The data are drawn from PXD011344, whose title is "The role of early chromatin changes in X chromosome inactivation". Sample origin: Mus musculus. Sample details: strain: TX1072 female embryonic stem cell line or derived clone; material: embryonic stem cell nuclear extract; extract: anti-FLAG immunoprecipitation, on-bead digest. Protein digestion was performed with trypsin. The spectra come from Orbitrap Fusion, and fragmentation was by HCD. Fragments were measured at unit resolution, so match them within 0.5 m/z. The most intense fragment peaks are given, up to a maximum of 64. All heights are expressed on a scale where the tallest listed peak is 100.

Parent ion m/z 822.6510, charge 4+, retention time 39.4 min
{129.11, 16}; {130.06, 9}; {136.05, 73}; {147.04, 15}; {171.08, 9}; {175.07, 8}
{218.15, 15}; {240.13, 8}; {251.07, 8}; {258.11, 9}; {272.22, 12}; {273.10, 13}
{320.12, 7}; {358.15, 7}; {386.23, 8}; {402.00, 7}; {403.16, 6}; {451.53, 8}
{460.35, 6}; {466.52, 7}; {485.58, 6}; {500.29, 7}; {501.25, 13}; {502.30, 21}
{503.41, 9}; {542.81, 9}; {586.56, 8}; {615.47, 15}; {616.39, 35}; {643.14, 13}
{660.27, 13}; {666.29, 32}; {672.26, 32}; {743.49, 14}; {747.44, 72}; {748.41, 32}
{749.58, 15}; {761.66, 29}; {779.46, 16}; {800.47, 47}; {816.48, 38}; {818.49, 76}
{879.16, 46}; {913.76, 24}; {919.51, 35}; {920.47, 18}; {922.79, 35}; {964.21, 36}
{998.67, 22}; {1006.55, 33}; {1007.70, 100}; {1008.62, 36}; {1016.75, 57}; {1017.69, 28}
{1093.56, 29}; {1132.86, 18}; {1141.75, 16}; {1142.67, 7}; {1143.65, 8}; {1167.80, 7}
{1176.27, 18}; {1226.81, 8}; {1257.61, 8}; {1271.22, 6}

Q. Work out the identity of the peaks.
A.
* 147.04 = y1
* 218.15 = y2
* 502.30 = y5
* 616.39 = y6
* 747.44 = y7
* 818.49 = y8
* 919.51 = y9
* 460.35 = y9^2
* 1006.55 = y10
* 1093.56 = y11
* 273.10 = b3
* 386.23 = b4
* 501.25 = b5
* 743.49 = b14^2
* 879.16 = b17^2
* 922.79 = b18^2
* 615.47 = b18^3
* 1016.75 = b20^2
* 1141.75 = b22^2
* 761.66 = b22^3
* 1271.22 = b25^2
* 129.11 = y1-18
* 800.47 = y8-18
* 964.21 = b19-18^2
* 1007.70 = b20-18^2
* 1176.27 = b23-18^2
* 1226.81 = b24-18^2
* 358.15 = a4
* 1143.65 = a11
* 672.26 = y13^2 or b20-18^3
* 136.05 = immonium Y
* 503.41 = y5 isotope
* 748.41 = y7 isotope
* 920.47 = y9 isotope

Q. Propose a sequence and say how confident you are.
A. ASNLDLSKERGEQGASLSTSYSSTAMNGNLAK
Estimated confidence: almost certain, 99%

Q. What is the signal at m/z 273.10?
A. The ion observed at m/z 273.10 is b3. It represents the first 3 residues (ASN), charge 1+.

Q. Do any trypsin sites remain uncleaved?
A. 2, C-terminal to K8 and R10.